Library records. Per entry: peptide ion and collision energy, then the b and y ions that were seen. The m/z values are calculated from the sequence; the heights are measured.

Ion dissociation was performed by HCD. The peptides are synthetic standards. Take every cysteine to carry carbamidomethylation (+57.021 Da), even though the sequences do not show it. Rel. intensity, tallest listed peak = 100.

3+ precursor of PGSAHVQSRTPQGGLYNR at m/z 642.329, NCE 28
738.389:100 [y13²⁺];
688.855:91 [y12²⁺];
806.919:86 [y14²⁺];
807.411:65 [y7];
914.464:34 [y17²⁺];
450.210:31 [b5];
624.826:27 [y11²⁺];
549.278:26 [b6];
885.953:17 [y16²⁺];
313.151:17 [b4];
511.262:16 [b10²⁺];
904.464:15 [y8];
842.437:13 [y15²⁺];
242.114:10 [b3];
452.735:9 [y8²⁺];
581.310:9 [y10²⁺];
679.352:9 [y6];
623.818:8 [b12²⁺];
677.337:8 [b7];
680.839:7 [b14²⁺];
460.738:7 [b9²⁺];
155.081:7 [b2];
875.935:7 [b17²⁺];
452.225:6 [y3];
175.119:6 [y1];
737.381:5 [b15²⁺];
818.913:5 [b16²⁺];
503.259:2 [y9²⁺];
1005.511:2 [y9];
652.329:2 [b13²⁺];
565.309:1 [y4]

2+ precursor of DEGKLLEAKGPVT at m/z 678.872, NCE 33
543.277:100 [b5];
814.467:94 [y8];
927.551:75 [y9];
572.340:67 [y6];
701.383:64 [y7];
501.303:58 [y5];
430.193:48 [b4];
656.361:46 [b6];
245.077:44 [b2];
556.837:43 [y11²⁺];
373.208:41 [y4];
316.187:36 [y3];
785.404:24 [b7];
856.441:23 [b8];
621.359:21 [y12²⁺];
619.343:20 [b12²⁺];
528.327:19 [y10²⁺];
302.098:17 [b3];
1041.557:17 [b10];
984.536:16 [b9];
569.809:15 [b11²⁺];
521.282:11 [b10²⁺];
1112.667:9 [y11];
120.066:9 [y1];
219.134:6 [y2];
1055.646:5 [y10];
1237.679:2 [b12]

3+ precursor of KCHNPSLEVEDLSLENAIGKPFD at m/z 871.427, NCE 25
378.166:100 [y3];
968.957:80 [b17²⁺];
563.282:79 [y5];
1025.499:77 [b18²⁺];
655.296:61 [b11²⁺];
755.354:59 [b13²⁺];
711.838:57 [b12²⁺];
1118.057:53 [b20²⁺];
876.417:41 [b15²⁺];
676.366:39 [y6];
861.446:37 [y8];
990.489:37 [y9];
1190.605:30 [y11];
506.261:27 [y4];
811.896:26 [b14²⁺];
1054.010:25 [b19²⁺];
533.261:24 [b9²⁺];
933.439:23 [b16²⁺];
597.782:22 [b10²⁺];
483.727:22 [b8²⁺];
1103.573:17 [y10];
540.235:10 [b4];
966.446:10 [b8];
1422.668:8 [b12];
1065.515:8 [b9];
281.113:8 [y2];
637.287:6 [b5];
289.133:5 [b2]

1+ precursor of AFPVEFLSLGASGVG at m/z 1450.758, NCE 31
544.277:100 [b5];
691.345:80 [b6];
804.429:41 [b7];
316.166:38 [b3];
390.198:30 [y5];
891.461:23 [b8];
219.113:19 [b2];
415.234:18 [b4];
647.336:17 [y8];
447.220:12 [y6];
1061.567:10 [b10]

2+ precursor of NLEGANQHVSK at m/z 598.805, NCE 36
840.432:100 [y8];
969.475:84 [y9];
228.134:82 [b2];
234.145:47 [y2];
470.272:43 [y4];
357.177:33 [b3];
712.374:27 [y6];
333.213:19 [y3];
147.113:15 [y1];
783.411:14 [y7];
598.331:12 [y5];
420.720:8 [y8²⁺];
864.396:6 [b8];
392.209:6 [y7²⁺];
485.235:4 [b5];
485.241:4 [y9²⁺];
356.690:3 [y6²⁺];
414.198:3 [b4];
963.464:3 [b9];
541.783:3 [y10²⁺]

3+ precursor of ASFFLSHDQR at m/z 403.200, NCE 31
303.178:100 [y2];
642.295:81 [y5];
755.379:49 [y6];
321.651:29 [y5²⁺];
555.263:22 [y4];
278.135:21 [y4²⁺];
378.193:18 [y6²⁺];
418.204:18 [y3];
902.448:16 [y7];
159.076:15 [b2];
451.728:14 [y7²⁺];
175.119:11 [y1];
453.211:7 [b8²⁺];
453.213:7 [b4];
525.262:5 [y8²⁺];
568.778:1 [y9²⁺]

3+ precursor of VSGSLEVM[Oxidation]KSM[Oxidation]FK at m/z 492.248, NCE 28
688.333:100 [y12²⁺];
656.344:53 [y5];
644.817:53 [y11²⁺];
187.108:16 [b2];
616.307:8 [y10²⁺];
572.791:8 [y9²⁺];
803.379:6 [y6];
902.447:6 [y7];
528.249:5 [y4];
573.288:5 [b6];
147.113:4 [y1];
516.249:4 [y8²⁺];
294.181:4 [y2];
1031.490:4 [y8];
451.727:3 [y7²⁺];
441.217:2 [y3];
331.161:1 [b4];
402.193:1 [y6²⁺];
244.129:1 [b3];
1144.574:1 [y9]

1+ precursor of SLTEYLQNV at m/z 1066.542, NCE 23
707.361:100 [b6];
835.420:97 [b7];
594.277:60 [b5];
949.463:47 [b8];
360.188:43 [y3];
473.272:42 [y4]

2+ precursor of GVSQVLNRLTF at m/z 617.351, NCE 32
763.446:100 [y6];
862.515:68 [y7];
650.362:39 [y5];
1077.605:30 [y9];
157.097:22 [b2];
267.134:18 [y2];
854.484:14 [b8];
166.086:14 [y1];
990.573:13 [y8];
967.568:11 [b9];
536.319:9 [y4];
372.188:8 [b4];
698.383:7 [b7];
244.129:7 [b3];
471.256:6 [b5];
1068.616:5 [b10];
427.746:5 [b8²⁺];
539.306:1 [y9²⁺];
534.812:1 [b10²⁺];
380.218:1 [y3];
584.340:1 [b6]

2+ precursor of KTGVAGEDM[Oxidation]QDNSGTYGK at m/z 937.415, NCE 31
905.403:100 [b9];
367.198:15 [y3];
204.134:14 [y2];
726.342:13 [y7];
758.368:11 [b8];
457.277:9 [b5];
841.369:8 [y8];
1148.489:8 [b11];
525.267:8 [y5];
386.240:8 [b4];
1417.554:7 [y13];
1488.591:7 [y14];
1116.463:6 [y10];
873.368:6 [y17²⁺];
612.299:6 [y6];
643.341:6 [b7];
468.245:5 [y4];
1231.490:5 [y11];
969.427:4 [y9];
230.150:3 [b2];
147.113:3 [y1];
822.844:3 [y16²⁺];
1262.532:2 [b12];
744.799:2 [y14²⁺];
1033.462:2 [b10];
1406.585:2 [b14];
514.298:2 [b6];
1507.633:2 [b15];
864.362:2 [b17²⁺];
1349.564:2 [b13];
287.171:1 [b3];
1360.532:1 [y12];
675.286:1 [b13²⁺];
754.320:1 [b15²⁺];
794.333:1 [y15²⁺];
631.770:1 [b12²⁺]

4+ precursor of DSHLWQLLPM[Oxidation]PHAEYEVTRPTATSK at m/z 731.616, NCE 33
340.125:100 [b3];
843.926:78 [y15²⁺];
453.209:45 [b4];
965.970:43 [y17²⁺];
880.431:42 [b7];
767.347:40 [b6];
147.113:33 [y1];
795.400:27 [y14²⁺];
604.330:25 [y6];
639.289:24 [b5];
993.515:22 [b8];
644.316:19 [y17³⁺];
234.145:17 [y2];
1381.696:16 [y12];
384.177:15 [b6²⁺];
1252.653:14 [y11];
726.870:13 [y13²⁺];
562.953:13 [y15³⁺];
1452.733:12 [y13];
960.547:10 [y9];
682.010:10 [y18³⁺];
1089.590:8 [y10];
760.431:8 [y7];
254.149:8 [y7³⁺];
691.352:7 [y12²⁺];
824.418:7 [y21³⁺];
480.777:7 [y9²⁺];
861.479:7 [y8];
530.602:7 [y14³⁺];
335.193:6 [y3];
667.832:6 [b11²⁺];
461.237:6 [y12³⁺];
507.277:5 [y5]

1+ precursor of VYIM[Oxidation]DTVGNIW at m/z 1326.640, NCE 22
1122.550:100 [b10];
1009.466:22 [b9];
838.401:20 [b7];
739.333:9 [b6];
895.423:6 [b8];
951.424:4 [y8];
1064.508:4 [y9];
689.362:3 [y6];
638.285:3 [b5];
804.389:2 [y7];
523.258:2 [b4];
588.314:2 [y5]

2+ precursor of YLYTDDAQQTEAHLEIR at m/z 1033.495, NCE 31
277.155:100 [b2];
968.516:86 [y8];
1096.575:78 [y9];
288.203:65 [y2];
738.426:64 [y6];
1224.633:63 [y10];
667.389:55 [y5];
1295.670:54 [y11];
1626.772:48 [y14];
530.330:47 [y4];
867.468:45 [y7];
417.246:42 [y3];
895.421:38 [y15²⁺];
1410.697:36 [y12];
1525.724:33 [y13];
175.119:32 [y1];
1789.835:21 [y15];
440.218:15 [b3];
813.890:14 [y14²⁺];
705.852:13 [y12²⁺];
648.339:12 [y11²⁺];
763.366:11 [y13²⁺];
771.320:9 [b6];
951.963:7 [y16²⁺];
541.266:7 [b4];
656.293:6 [b5];
1098.474:4 [b9]

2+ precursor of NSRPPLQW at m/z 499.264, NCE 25
793.432:100 [b7];
665.373:62 [b6];
205.097:52 [y1];
358.183:27 [b3];
640.345:23 [y5];
397.219:23 [b7²⁺];
333.156:10 [y2];
333.190:9 [b6²⁺];
796.446:9 [y6];
202.082:5 [b2];
883.478:5 [y7];
276.648:2 [b5²⁺];
455.236:1 [b4];
543.293:1 [y4]